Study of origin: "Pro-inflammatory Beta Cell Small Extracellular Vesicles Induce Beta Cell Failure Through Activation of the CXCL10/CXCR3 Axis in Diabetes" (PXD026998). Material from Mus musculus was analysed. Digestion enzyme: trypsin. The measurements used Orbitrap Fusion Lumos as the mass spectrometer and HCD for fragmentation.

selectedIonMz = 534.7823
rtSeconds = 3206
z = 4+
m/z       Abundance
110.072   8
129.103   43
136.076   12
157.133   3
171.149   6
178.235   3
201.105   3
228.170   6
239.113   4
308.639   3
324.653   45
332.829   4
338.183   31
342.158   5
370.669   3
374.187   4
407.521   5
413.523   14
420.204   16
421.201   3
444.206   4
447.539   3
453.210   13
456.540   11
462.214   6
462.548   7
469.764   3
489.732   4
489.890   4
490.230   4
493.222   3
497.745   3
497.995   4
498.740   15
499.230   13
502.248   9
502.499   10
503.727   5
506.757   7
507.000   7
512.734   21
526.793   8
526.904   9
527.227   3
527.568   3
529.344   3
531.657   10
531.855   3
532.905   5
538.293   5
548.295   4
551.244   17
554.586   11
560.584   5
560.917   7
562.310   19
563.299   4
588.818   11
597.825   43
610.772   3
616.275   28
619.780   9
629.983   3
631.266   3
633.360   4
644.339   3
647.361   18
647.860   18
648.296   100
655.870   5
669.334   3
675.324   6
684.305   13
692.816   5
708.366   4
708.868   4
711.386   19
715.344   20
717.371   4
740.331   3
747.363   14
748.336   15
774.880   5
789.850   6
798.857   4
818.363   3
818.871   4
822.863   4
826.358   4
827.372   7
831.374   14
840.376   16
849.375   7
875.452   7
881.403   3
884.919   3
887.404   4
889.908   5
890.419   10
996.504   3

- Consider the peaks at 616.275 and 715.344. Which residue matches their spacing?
  The gap comes to 99.069. The residue that fits is valine (V), residue mass 99.068.

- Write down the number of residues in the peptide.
  Length: 18 residues.

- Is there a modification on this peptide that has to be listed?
  None.

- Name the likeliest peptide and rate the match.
  VVSYRVPHNAAVQVYDYR
Conf.: 99%

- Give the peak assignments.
  Imm-H 110.072
Imm-Y 136.076
a2 171.149
y4^2 308.639
y2 338.183
y3 453.210
b8^2 469.764
y8-NH3^2 498.740
b9^2 526.793
b10^2 562.310
y14^3 563.299
b11-H2O^2 588.818
b11^2 597.825
y4 616.275
b12^2 647.361
b12^2+i 647.860
b13^2 711.386
y5 715.344
y6-NH3 826.358
Another precursor seems to contribute: HTTERDFHVDEQTTVKVPMMNR [z=5] - b2 239.113, y3 420.204, y4 551.244, y5 648.296, b6 740.331, y6 747.363, b7 887.404